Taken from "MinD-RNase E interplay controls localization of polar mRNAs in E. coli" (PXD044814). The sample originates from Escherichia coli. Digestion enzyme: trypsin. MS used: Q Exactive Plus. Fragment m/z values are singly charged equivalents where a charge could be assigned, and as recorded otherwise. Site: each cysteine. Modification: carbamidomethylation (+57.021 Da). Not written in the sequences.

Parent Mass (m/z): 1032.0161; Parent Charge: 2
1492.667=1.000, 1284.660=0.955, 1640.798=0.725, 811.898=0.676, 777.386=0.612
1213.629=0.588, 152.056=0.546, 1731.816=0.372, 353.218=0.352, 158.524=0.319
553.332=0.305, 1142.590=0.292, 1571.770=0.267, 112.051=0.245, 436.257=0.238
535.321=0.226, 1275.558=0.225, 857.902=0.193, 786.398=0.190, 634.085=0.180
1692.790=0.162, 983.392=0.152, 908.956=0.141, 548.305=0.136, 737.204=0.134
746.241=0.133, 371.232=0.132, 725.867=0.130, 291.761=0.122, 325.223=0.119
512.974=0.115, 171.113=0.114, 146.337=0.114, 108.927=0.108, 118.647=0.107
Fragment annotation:
ion	m/z
y14	1492.67
y16	1692.79
b2	171.11
b4	371.23
b11	1142.59
b12	1213.63
b13	1284.66
b16	1571.77
b16²⁺	786.40
b17	1731.82
b4-H2O	353.22
b6-H2O	553.33
b16-H2O²⁺	777.39
b17-NH3²⁺	857.90
Peptide: VATVSLPRSCAAAGTECLIS, 90%
Modified residues: only the fixed ones
Precursor mass error: -0.5 ppm
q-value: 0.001
Species: Sus scrofa
Order not shown by the fragments: V1-A2, T3-V4, S5-L6, P7-A11, G14-E16, L18-S20